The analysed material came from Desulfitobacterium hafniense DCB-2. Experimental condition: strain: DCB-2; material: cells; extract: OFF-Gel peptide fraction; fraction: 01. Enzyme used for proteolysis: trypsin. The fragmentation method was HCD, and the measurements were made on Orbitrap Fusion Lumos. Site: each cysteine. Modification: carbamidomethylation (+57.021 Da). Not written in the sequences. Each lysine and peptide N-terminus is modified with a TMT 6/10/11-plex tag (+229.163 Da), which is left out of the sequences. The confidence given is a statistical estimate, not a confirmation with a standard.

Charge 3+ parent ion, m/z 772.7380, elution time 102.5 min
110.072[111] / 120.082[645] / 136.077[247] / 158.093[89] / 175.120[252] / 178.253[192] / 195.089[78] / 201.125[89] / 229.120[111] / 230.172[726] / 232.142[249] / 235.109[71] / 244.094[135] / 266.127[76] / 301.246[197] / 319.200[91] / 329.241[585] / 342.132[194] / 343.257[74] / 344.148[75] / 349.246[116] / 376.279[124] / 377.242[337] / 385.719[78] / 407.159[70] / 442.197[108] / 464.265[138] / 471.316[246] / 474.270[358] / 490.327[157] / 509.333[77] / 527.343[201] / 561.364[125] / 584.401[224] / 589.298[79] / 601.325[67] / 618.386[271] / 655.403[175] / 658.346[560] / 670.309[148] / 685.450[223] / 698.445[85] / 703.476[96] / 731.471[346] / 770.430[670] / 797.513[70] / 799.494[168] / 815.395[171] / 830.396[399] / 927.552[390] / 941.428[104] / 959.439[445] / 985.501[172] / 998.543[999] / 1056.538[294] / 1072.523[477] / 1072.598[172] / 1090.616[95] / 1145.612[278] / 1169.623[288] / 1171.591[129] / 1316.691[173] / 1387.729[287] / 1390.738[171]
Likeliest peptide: VPTQDLDFVIEGDGHAFAR, confident, 99%
PTMs: only the fixed ones
Monoisotopic mass: 2315.1749 Da
Error: +7.4 ppm
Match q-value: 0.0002
Protein: Polynucleotide adenylyltransferase region (Dhaf_3428, B8FPL4)
Position in protein: 488-506
Species: Desulfitobacterium hafniense
Precursor neutral mass: 2315.192 Da
Order not fixed by the main ion series: P2-T3, L6-D7, G12-D13, A16-A18
Fragment matches: {"H immonium": 110.07, "F immonium": 120.08, "y1-NH3+": 158.09, "y1+": 175.12, "int(GH)": 195.09, "int(DL-CO)": 201.13, "int(DL)": 229.12, "cleaved tag": 230.17, "int(QD)": 244.09, "int(GHA)": 266.13, "a1+": 301.25, "b1+": 329.24, "int(DLD)": 344.15, "int(PTQD)": 442.20, "y4+": 464.27, "b3-H2O+": 509.33, "b3+": 527.34, "y5+": 601.33, "b4+": 655.40, "y6+": 658.35, "int(PTQDLD)": 670.31, "b5+": 770.43, "y8+": 830.40, "y9-H2O+": 941.43, "y9+": 959.44, "b7+": 998.54, "y10+": 1072.52, "b8+": 1145.61, "y11+": 1171.59}